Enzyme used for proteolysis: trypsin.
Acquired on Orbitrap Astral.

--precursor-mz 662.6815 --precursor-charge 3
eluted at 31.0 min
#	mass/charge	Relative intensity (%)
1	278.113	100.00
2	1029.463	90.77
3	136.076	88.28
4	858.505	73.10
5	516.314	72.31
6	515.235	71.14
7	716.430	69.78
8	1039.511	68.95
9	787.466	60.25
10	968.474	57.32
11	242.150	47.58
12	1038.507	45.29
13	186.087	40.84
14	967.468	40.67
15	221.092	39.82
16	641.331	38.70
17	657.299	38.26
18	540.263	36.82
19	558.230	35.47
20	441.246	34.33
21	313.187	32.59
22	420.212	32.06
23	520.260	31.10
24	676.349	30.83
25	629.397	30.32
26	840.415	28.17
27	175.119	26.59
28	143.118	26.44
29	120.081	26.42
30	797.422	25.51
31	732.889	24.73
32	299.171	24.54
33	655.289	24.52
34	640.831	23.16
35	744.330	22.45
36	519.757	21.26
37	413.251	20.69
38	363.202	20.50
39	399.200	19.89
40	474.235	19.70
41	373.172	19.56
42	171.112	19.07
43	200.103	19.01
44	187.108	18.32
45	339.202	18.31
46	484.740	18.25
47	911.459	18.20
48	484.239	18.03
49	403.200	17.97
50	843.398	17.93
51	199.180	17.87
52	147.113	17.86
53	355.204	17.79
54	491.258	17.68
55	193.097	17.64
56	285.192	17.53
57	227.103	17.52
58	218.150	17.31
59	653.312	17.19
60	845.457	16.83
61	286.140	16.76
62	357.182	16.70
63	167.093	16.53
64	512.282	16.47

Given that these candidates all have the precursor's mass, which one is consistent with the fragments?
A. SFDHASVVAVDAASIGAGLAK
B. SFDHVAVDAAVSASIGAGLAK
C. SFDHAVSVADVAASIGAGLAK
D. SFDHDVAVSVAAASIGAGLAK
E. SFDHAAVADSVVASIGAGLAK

Result: C, SFDHAVSVADVAASIGAGLAK.

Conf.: almost certain
Identified fragments:
b10: 1029.463
y10: 858.505
y6: 516.314
b10^2: 515.235
y8: 716.430
y9: 787.466
int. VAA: 242.150
int. GAG: 186.087
b6: 657.299
b5: 558.230
int. AGLA: 313.187
y7: 629.397
immonium F: 120.081
int. IGAG: 299.171
b7: 744.330
int. SVAD: 373.172
b20-18^2: 911.459
b8: 843.398
y1: 147.113
y2: 218.150
int. VAD: 286.140